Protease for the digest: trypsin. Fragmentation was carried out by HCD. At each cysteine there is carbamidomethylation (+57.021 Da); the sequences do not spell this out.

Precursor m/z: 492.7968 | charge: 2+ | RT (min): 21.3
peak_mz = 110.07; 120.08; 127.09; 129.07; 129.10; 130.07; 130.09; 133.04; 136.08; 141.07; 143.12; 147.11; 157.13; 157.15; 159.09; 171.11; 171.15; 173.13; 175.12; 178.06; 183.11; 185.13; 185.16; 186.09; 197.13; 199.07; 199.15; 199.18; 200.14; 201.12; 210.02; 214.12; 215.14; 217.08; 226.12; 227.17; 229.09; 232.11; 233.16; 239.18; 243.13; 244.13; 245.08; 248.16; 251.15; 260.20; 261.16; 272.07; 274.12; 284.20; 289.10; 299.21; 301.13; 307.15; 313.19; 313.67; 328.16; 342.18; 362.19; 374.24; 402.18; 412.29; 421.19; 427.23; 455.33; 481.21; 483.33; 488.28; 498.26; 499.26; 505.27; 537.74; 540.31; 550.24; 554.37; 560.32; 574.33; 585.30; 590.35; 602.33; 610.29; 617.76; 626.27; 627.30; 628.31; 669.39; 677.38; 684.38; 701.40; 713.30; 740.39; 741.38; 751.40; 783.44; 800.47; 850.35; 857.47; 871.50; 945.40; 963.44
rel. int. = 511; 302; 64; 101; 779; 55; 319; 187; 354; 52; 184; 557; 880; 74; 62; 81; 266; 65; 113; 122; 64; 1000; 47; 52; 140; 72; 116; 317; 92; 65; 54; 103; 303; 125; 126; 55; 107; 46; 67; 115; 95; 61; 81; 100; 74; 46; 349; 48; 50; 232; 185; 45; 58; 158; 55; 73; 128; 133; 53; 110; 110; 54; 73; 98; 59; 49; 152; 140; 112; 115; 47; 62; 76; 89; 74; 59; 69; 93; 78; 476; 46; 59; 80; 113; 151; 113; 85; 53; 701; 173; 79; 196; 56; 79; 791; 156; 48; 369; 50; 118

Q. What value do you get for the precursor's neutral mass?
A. In daltons, 983.579, from (m/z − 1.00728) × 2.

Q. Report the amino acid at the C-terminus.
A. The residue is lysine (K).

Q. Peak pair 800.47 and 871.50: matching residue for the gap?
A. A gap of 71.03 fits alanine (A), residue mass 71.04.

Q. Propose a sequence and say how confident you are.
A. LAVVNNINK
Match confidence: 0.99

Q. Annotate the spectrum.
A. 129.10 -> y1-H2O, 130.09 -> y1-NH3, 147.11 -> y1, 157.13 -> a2, 185.13 -> b2, 244.13 -> y2-NH3, 261.16 -> y2, 284.20 -> b3, 313.19 -> int. VVN, 328.16 -> int. VNN, 342.18 -> int. NNI, 374.24 -> y3, 427.23 -> int. VVNN, 488.28 -> y4, 585.30 -> y5-NH3, 602.33 -> y5, 701.40 -> y6, 783.44 -> y7-NH3, 800.47 -> y7, 871.50 -> y8

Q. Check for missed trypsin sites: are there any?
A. None.

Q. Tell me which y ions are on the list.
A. y1, y2, y3, y4, y5, y6, y7 and y8.

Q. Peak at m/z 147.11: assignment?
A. That peak, m/z 147.11, is y1: the last residue (K), charge 1+.